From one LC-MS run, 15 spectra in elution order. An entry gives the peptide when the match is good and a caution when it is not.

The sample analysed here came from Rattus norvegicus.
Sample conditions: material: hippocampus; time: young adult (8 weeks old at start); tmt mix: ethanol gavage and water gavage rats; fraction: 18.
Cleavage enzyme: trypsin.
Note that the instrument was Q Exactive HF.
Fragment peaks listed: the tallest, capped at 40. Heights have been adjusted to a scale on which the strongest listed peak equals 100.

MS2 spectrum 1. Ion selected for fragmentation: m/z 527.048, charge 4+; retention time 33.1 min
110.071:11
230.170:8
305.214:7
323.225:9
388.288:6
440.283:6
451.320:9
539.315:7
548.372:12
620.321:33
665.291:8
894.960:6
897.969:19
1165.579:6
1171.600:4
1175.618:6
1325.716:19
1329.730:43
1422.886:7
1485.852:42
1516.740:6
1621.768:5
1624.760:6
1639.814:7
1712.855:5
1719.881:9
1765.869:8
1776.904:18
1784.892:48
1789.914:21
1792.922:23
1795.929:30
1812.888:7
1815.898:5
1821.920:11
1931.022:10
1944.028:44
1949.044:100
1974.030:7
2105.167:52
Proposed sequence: no confident match
Observed mass: 2104.163 Da

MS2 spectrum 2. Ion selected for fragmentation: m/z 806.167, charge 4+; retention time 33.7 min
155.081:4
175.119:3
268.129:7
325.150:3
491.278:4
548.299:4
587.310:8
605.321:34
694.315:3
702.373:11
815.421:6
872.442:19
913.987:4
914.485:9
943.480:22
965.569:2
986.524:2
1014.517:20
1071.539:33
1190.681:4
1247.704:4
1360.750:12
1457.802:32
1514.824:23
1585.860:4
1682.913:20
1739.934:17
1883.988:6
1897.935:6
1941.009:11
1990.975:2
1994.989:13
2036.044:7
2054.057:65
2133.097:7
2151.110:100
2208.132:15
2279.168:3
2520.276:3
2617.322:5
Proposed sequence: [TMTpro]-GEGGPP[Oxidation]GAAGPP[Oxidation]GGSGPAGPP[Oxidation]GP[Oxidation]QGVK[TMTpro]GER (likely)
Observed mass: 3220.639 Da
Ions assigned: 155.081 internal GP, 175.119 y1, 268.129 internal GPP[Oxidation], 325.150 internal GGPP[Oxidation], 491.278 b2, 548.299 b3, 587.310 b4-H2O, 605.321 b4, 702.373 b5, 815.421 b6, 872.442 b7, 913.987 y16^2, 943.480 b8, 986.524 a9, 1014.517 b9, 1071.539 b10, 1190.681 y8, 1247.704 y9, 1360.750 y10, 1457.802 y11, 1514.824 y12, 1585.860 y13, 1682.913 y14, 1739.934 y15, 1883.988 y17, 1941.009 y18, 2036.044 y19-H2O, 2054.057 y19, 2133.097 y20-H2O, 2151.110 y20, 2208.132 y21, 2279.168 y22, 2520.276 y25, 2617.322 y26

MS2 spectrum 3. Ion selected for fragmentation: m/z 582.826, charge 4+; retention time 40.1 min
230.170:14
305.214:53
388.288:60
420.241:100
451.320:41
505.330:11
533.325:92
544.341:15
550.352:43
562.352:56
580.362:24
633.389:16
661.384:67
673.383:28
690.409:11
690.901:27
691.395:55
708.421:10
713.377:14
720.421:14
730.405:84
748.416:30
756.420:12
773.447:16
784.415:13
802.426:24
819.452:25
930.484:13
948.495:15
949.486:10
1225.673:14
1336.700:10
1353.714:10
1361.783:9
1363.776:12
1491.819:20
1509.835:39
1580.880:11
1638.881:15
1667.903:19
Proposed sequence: [TMTpro]-DLQSAEK[TMTpro]EE[Dehydrated]QEK[TMTpro] (toss-up); alternatively [TMTpro]-DLQSAEK[TMTpro]EEQE[Dehydrated]K[TMTpro] (toss-up); alternatively [TMTpro]-DLQSAEK[TMTpro]E[Dehydrated]EQEK[TMTpro] (long shot)
Protein: Synaptotagmin-1 (Syt1, P21707) | Protein positions: 261-272 | Observed mass: 2327.275 Da
Ions assigned (top candidate): 305.214 tag ion, 420.241 b1, 451.320 y1, 505.330 a2, 533.325 b2, 562.352 y2-H2O, 580.362 y2, 633.389 a3, 661.384 b3, 673.383 internal K[TMTpro]EE[Dehydrated], 690.409 y3-H2O, 690.901 b7^2, 691.395 y3-NH3, 708.421 y3, 720.421 a4, 730.405 b4-H2O, 748.416 b4, 802.426 b5-NH3, 819.452 b5, 930.484 b6-H2O, 948.495 b6, 1363.776 b7-NH3, 1491.819 b8-H2O, 1509.835 b8, 1580.880 y8, 1667.903 y9

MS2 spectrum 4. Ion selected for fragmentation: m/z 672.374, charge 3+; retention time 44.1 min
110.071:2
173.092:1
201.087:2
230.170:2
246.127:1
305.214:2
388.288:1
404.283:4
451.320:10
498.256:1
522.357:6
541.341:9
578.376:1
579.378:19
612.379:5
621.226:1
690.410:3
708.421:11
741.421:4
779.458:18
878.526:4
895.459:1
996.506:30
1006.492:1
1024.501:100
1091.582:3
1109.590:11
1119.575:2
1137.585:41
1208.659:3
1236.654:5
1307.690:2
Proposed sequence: [TMTpro]-VHAEN[Ammonia-loss]GELVAEGAK[TMTpro] (likely)
Observed mass: 2014.100 Da
Ions assigned: 110.071 imm H, 173.092 internal AE-CO, 201.087 internal AE, 305.214 tag ion, 404.283 b1, 451.320 y1, 522.357 y2, 541.341 b2, 579.378 y3, 612.379 b3, 690.410 y4-H2O, 708.421 y4, 741.421 b4, 779.458 y5, 878.526 y6, 895.459 b6, 996.506 a7, 1006.492 b7-H2O, 1024.501 b7, 1109.590 a8, 1119.575 b8-H2O, 1137.585 b8, 1208.659 a9, 1236.654 b9, 1307.690 b10

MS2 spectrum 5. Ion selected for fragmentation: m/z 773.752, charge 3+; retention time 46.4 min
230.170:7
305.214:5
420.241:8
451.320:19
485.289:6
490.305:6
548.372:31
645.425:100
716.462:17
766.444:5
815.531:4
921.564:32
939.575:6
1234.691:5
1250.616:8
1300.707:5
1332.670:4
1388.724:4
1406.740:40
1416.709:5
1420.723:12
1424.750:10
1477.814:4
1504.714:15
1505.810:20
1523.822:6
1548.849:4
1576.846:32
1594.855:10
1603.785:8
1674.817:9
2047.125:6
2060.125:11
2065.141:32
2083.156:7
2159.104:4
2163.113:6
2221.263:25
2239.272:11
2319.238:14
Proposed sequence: [TMTpro]-DK[TMTpro]S[Phospho]PSEGDVAPPK[TMTpro] (very likely); alternatively [TMTpro]-DK[TMTpro]SPS[Phospho]EGDVAPPK[TMTpro] (long shot)
Modified residues: a TMTpro tag on the N-terminus, a TMTpro tag on K2, phosphorylation on S3 and a TMTpro tag on K13 | Observed mass: 2318.234 Da
Ions assigned (top candidate): 305.214 tag ion, 420.241 b1, 451.320 y1, 485.289 y7-H2O^2, 548.372 y2, 645.425 y3, 716.462 y4, 815.531 y5, 921.564 b3-H3PO4, 1234.691 b6-H3PO4, 1300.707 y10, 1332.670 b6, 1406.740 b8-H3PO4, 1504.714 b8, 1505.810 b9-H3PO4, 1576.846 b10-H3PO4, 1603.785 b9, 1674.817 b10, 2319.238 prec

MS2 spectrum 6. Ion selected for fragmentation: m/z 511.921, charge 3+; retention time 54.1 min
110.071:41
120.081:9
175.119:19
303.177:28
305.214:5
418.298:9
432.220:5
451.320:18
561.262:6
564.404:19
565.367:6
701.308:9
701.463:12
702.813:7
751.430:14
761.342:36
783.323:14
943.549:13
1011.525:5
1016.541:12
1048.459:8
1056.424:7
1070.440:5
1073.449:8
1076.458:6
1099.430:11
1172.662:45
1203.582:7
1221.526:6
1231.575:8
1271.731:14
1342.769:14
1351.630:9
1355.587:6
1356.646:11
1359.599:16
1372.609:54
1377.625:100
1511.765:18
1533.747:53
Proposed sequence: [TMTpro]-LFADAEEEQR and a sodium ion in place of a proton (+21.982 Da), position not fixed by the fragments (very likely)
Protein: Vesicle-fusing ATPase (Nsf, Q9QUL6) | Protein positions: 305-314 | Observed mass: 1532.741 Da
Ions assigned: 120.081 imm F, 175.119 y1, 303.177 y2, 305.214 tag ion, 418.298 b1, 432.220 y3, 561.262 y4, 565.367 b2, 751.430 b4, 783.323 y6, 1099.430 y9-NH3, 1203.582 a8, 1231.575 b8, 1533.747 prec

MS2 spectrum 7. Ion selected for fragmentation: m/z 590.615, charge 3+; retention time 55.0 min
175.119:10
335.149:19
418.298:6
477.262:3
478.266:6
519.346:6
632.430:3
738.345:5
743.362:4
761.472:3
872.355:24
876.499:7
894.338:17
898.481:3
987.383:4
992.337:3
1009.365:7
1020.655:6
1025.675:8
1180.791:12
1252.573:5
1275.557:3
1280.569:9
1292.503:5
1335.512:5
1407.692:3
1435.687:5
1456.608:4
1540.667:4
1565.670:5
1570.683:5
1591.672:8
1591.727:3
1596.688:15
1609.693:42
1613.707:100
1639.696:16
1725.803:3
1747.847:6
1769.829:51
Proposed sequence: [TMTpro]-LTLEDSGTYEC[Carbamidomethyl]R with a sodium ion in place of a proton (+21.982 Da); the site is not settled (very likely)
Protein: Neuroplastin (Nptn, P97546) | Protein positions: 106-117 | Observed mass: 1768.823 Da
Ions assigned: 175.119 y1, 335.149 y2, 418.298 b1, 519.346 b2, 632.430 b3, 761.472 b4, 872.355 y7, 898.481 b5, 992.337 y8-NH3, 1009.365 y8, 1335.512 y11-NH3, 1407.692 a10, 1435.687 b10, 1769.829 prec

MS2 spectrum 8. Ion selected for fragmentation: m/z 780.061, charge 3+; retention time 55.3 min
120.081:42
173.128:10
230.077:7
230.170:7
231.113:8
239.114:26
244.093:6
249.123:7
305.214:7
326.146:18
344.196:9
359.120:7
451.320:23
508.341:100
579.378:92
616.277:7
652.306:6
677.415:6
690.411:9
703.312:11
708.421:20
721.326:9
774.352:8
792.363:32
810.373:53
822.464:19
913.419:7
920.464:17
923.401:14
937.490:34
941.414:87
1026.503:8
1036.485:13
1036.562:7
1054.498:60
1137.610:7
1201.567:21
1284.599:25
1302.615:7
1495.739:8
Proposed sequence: THSPQTSAMLFTVDNEAGK[TMTpro] (near certain)
Modified residues: a TMTpro tag on K19 | Protein: Alanine--tRNA ligase, cytoplasmic (Aars1, P50475) | Protein positions: 880-898 | Observed mass: 2337.161 Da
Ions assigned: 120.081 imm F, 230.077 internal DN, 231.113 internal FT-H2O, 239.114 b2, 244.093 internal NE, 249.123 internal FT, 305.214 tag ion, 326.146 b3, 359.120 internal DNE, 451.320 y1, 508.341 y2, 579.378 y3, 616.277 internal PQTSAM, 652.306 b6, 690.411 y4-H2O, 708.421 y4, 721.326 b7-H2O, 792.363 b8-H2O, 810.373 b8, 822.464 y5, 913.419 a9, 920.464 y6-NH3, 923.401 b9-H2O, 937.490 y6, 941.414 b9, 1026.503 a10, 1036.485 b10-H2O, 1036.562 y7, 1054.498 b10, 1137.610 y8, 1201.567 b11, 1284.599 b12-H2O, 1302.615 b12

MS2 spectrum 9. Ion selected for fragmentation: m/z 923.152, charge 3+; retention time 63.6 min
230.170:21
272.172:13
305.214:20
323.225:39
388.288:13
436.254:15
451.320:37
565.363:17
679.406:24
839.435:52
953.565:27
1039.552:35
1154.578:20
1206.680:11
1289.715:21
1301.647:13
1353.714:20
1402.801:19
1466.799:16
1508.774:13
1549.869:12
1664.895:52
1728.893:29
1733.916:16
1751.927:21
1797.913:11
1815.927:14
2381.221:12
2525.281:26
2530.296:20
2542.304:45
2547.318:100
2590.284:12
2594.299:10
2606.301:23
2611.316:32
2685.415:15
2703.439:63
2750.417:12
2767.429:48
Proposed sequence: [TMTpro]-MHESMK[TMTpro]LFDSIC[Carbamidomethyl]NNK[TMTpro] selected as M+1 (very likely)
Modified residues: a TMTpro tag on the N-terminus, a TMTpro tag on K6, carbamidomethylation on C12 and a TMTpro tag on K15 | Observed mass: 2766.434 Da (M+1 peak)
Ions assigned: 305.214 tag ion, 436.254 b1, 451.320 y1, 565.363 y2, 679.406 y3, 839.435 y4, 1039.552 y6, 1154.578 y7, 1301.647 y8, 1797.913 b10-NH3

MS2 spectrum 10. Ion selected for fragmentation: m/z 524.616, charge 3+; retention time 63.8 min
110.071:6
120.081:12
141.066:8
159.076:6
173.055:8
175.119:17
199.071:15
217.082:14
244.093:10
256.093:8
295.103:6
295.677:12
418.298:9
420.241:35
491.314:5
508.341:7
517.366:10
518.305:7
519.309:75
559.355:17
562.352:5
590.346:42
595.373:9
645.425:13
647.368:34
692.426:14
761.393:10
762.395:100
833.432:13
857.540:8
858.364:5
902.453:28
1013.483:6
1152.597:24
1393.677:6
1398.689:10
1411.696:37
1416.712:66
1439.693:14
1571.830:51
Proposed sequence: [TMTpro]-DNLTQDLGTLR and a sodium ion in place of a proton (+21.982 Da), position not fixed by the fragments (toss-up)
Observed mass: 1570.826 Da
Ions assigned: 175.119 y1, 420.241 b1, 559.355 y5, 647.368 b3, 1013.483 b6, 1152.597 y10, 1571.830 prec

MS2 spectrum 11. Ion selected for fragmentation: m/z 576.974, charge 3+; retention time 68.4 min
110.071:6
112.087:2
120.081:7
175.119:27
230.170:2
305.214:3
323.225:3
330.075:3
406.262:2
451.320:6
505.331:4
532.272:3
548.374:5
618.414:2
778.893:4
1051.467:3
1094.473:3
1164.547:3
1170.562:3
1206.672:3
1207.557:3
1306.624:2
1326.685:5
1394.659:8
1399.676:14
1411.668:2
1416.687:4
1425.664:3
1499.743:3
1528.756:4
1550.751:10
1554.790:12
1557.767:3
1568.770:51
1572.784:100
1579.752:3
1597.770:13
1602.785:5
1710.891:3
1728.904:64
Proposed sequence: [TMTpro]-TVLSNVQEELDR with a sodium ion in place of a proton (+21.982 Da); the site is not settled (very likely)
Observed mass: 1727.900 Da
Ions assigned: 112.087 imm R-NH3, 175.119 y1, 305.214 tag ion, 406.262 b1, 505.331 b2, 532.272 y4, 618.414 b3, 1094.473 y9-NH3, 1207.557 y10-NH3, 1306.624 y11-NH3, 1326.685 b9, 1554.790 b11, 1728.904 prec

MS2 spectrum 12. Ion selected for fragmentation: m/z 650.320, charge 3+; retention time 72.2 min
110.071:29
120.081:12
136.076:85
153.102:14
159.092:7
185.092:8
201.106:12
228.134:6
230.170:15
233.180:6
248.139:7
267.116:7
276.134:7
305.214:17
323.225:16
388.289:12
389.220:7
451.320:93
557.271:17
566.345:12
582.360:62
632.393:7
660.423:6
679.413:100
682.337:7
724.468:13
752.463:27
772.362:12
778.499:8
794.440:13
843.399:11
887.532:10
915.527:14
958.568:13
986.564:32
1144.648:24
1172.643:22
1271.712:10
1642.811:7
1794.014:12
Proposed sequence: QFLNAESAYMDPMK[TMTpro] (very likely)
Modified residues: a TMTpro tag on K14 | Protein: Protein bassoon (Bsn, O88778) | Protein positions: 1285-1298 | Observed mass: 1947.938 Da
Ions assigned: 120.081 imm F, 136.076 imm Y, 228.134 internal LN, 248.139 a2, 276.134 b2, 305.214 tag ion, 389.220 b3, 451.320 y1, 557.271 b5-NH3, 582.360 y2, 679.413 y3, 772.362 b7-H2O, 794.440 y4, 843.399 b8-H2O

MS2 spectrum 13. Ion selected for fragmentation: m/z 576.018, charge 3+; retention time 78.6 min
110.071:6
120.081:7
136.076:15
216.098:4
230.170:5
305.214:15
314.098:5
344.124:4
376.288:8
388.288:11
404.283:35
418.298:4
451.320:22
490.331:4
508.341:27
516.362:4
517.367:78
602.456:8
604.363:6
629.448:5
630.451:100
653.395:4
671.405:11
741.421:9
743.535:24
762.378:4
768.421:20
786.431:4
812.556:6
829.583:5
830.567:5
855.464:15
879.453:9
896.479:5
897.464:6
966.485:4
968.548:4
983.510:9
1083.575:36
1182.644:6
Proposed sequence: [TMTpro]-VLLLSQD[Dehydrated]YGK[TMTpro] (very likely)
Modified residues: a TMTpro tag on the N-terminus, dehydration on D7 and a TMTpro tag on K10 | Protein: Spectrin beta chain (Sptbn1, A6JQC5) | Protein positions: 549-558 | Observed mass: 1725.032 Da
Ions assigned: 136.076 imm Y, 216.098 internal SQ, 305.214 tag ion, 376.288 a1, 404.283 b1, 451.320 y1, 490.331 y2-H2O, 508.341 y2, 517.367 b2, 602.456 a3, 630.451 b3, 653.395 y3-H2O, 671.405 y3, 743.535 b4, 768.421 y4, 812.556 b5-H2O, 830.567 b5, 879.453 y5-NH3, 896.479 y5, 966.485 y6-NH3, 983.510 y6

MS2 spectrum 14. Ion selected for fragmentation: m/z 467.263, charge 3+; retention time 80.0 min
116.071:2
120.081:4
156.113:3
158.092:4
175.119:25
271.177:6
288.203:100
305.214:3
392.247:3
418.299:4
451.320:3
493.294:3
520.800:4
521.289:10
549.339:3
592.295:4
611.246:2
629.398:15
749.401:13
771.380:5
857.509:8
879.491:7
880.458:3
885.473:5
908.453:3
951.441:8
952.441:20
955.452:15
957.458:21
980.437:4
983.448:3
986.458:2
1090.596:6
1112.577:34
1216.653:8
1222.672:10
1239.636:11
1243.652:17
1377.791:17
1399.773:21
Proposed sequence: [TMTpro]-SEIDLLDIR with a sodium ion in place of a proton (+21.982 Da) (unlocalised) (toss-up); alternatively [TMTpro]-SELDLLDIR and a sodium ion in place of a proton (+21.982 Da), position not fixed by the fragments (toss-up)
Observed mass: 1398.767 Da
Ions assigned (top candidate): 158.092 y1-NH3, 175.119 y1, 271.177 y2-NH3, 288.203 y2, 305.214 tag ion, 392.247 b1, 493.294 a2, 521.289 b2, 629.398 y5, 771.380 b4, 879.491 y7, 1112.577 b7, 1399.773 prec

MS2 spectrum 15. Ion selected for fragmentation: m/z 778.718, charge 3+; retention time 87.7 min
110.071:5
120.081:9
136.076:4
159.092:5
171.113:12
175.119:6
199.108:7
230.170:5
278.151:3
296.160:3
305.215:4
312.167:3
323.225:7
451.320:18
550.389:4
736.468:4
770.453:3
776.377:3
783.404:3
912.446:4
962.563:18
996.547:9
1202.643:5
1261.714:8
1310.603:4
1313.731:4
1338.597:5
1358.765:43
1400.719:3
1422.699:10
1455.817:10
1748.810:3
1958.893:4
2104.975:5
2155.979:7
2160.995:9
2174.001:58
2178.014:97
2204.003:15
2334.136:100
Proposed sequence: [TMTpro]-AFMEEFGAEPELAVSAPGR + a sodium ion in place of a proton (+21.982 Da) (site open) (toss-up)
Observed mass: 2333.132 Da
Ions assigned: 120.081 imm F, 175.119 y1, 305.215 tag ion, 312.167 y3-NH3, 770.453 y8, 776.377 y15^2, 783.404 b4, 912.446 b5, 996.547 y10, 1310.603 a9, 1338.597 b9, 1422.699 y14, 1748.810 b13, 1958.893 y18, 2334.136 prec